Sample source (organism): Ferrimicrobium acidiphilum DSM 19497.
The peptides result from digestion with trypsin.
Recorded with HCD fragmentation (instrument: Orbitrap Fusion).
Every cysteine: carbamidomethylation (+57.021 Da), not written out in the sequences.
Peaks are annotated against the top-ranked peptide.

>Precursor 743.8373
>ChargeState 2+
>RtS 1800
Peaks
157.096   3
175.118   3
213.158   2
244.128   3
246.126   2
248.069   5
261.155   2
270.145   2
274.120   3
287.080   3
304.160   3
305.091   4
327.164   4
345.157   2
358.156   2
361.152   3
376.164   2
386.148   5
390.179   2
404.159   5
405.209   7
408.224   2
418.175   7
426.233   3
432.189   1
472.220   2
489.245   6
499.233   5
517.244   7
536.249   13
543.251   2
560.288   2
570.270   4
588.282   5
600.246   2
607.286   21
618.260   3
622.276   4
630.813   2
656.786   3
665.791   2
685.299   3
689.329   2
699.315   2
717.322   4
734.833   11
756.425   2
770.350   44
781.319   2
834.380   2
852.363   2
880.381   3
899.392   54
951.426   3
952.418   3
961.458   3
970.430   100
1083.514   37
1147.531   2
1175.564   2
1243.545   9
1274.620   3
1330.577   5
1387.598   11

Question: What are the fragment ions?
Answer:
175.12: y1
304.16: y2
405.21: y3
536.25: y4
607.29: y5
770.35: y6
899.39: y7
970.43: y8
1083.51: y9
1243.55: y10
622.28: y10²⁺
1330.58: y11
665.79: y11²⁺
1387.60: y12
157.10: b2
244.13: b3
404.16: b4
517.24: b5
588.28: b6
717.32: b7
880.38: b8
951.43: b9
952.42: y8-H2O
656.79: y11-H2O²⁺
685.30: y12-H2O²⁺
386.15: b4-H2O
499.23: b5-H2O
570.27: b6-H2O
699.32: b7-H2O
376.16: a4
489.25: a5
560.29: a6
689.33: a7
734.83: precursor-H2O²⁺
246.13: internal CL-CO
248.07: internal SC
274.12: internal CL
287.08: internal GSC-H2O
305.09: internal GSC
345.16: internal CLA
361.15: internal SCL
418.18: internal GSCL
432.19: internal SCLA

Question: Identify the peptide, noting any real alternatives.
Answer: VGSCLAEYAMTER
Probability: 99%